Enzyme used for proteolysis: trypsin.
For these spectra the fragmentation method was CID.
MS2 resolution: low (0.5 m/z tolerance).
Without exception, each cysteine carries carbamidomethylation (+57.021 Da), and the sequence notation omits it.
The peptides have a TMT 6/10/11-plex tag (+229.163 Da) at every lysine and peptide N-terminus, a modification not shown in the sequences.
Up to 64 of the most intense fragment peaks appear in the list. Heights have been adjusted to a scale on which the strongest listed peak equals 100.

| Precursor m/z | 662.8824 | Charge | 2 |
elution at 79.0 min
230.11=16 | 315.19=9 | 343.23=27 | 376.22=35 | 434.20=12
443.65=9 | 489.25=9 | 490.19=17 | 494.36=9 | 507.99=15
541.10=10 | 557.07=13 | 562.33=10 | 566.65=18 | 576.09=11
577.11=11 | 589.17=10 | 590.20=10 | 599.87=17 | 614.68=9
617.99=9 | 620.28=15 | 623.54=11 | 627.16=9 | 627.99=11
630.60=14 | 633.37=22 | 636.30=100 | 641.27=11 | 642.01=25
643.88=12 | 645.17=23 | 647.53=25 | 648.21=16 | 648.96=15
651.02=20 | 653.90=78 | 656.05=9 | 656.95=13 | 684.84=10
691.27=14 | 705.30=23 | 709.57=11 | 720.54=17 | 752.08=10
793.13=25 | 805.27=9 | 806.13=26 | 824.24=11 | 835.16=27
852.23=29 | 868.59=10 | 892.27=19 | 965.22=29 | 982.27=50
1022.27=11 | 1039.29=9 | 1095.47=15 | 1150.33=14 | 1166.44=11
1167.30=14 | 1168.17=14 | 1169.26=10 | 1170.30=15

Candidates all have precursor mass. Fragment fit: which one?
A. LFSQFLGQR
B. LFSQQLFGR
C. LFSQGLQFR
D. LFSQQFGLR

A = LFSQFLGQR. b and y ions matched: 11 for A, 8 for B, 8 for C and 8 for D.

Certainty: confident
Annotation:
a1 315.19
b1 343.23
b2 490.19
b3 577.11
y5 620.28
parent-18^2+ 653.90
b4 705.30
y7 835.16
b5 852.23
b6 or y8-17 965.22
y8 982.27
b7 1022.27
b8 1150.33